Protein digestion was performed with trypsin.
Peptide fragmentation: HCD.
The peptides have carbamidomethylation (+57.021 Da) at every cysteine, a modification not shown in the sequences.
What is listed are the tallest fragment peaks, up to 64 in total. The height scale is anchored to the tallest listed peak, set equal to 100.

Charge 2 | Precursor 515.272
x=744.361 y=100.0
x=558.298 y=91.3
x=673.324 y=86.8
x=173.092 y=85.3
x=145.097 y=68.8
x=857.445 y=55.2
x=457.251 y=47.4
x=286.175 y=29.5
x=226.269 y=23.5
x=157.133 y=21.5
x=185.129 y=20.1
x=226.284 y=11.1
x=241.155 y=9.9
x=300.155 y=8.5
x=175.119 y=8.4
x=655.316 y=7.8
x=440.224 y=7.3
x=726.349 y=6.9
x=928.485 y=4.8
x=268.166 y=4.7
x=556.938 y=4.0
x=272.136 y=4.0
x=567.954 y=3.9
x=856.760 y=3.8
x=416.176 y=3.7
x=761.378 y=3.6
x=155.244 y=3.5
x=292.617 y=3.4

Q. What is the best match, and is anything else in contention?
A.
1. TALADTPANR (confidence 99%)

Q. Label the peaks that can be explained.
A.
175.119  y1 +R
457.251  y4 +PAN
558.298  y5 +T
673.324  y6 +D
744.361  y7 +A
857.445  y8 +L
928.485  y9 +A
173.092  b2 +TA
286.175  b3 +L
272.136  y2-17
440.224  y4-17
655.316  y6-18
726.349  y7-18
268.166  b3-18
145.097  a2
157.133  internal AL-28
185.129  internal AL
300.155  internal LAD